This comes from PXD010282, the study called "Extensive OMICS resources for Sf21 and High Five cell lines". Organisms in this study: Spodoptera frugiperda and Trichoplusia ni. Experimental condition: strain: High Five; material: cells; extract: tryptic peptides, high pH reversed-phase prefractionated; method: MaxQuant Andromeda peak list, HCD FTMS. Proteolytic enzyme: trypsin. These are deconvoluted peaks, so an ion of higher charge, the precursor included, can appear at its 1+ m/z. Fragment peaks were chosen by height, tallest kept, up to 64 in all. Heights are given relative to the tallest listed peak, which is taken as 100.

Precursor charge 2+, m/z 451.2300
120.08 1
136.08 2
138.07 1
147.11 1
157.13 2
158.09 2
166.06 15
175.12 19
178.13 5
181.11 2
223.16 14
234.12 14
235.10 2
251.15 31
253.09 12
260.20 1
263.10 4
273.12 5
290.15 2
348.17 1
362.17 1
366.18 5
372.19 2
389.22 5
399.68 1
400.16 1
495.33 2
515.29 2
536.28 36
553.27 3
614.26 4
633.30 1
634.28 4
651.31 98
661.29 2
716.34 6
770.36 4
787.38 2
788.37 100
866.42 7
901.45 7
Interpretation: LHDFVDR (confidence 0.99)
Modified residues: none
Precursor mass error: +0.1 ppm
Matched intensity: 82%
Order not shown by the fragments: none
Identified fragments: y1 175.12, y2 290.15, y3 389.22, y4 536.28, y5 651.31, y6 788.37, b2 251.15, b3 366.18, y1-NH3 158.09, y2-NH3 273.12, y3-NH3 372.19, y5-H2O 633.30, y5-NH3 634.28, y6-H2O 770.36, b3-H2O 348.17, a2 223.16, precursor 901.45, int. HD 253.09, int. DF 263.10, int. DFV 362.17, int. HDF 400.16, immonium F 120.08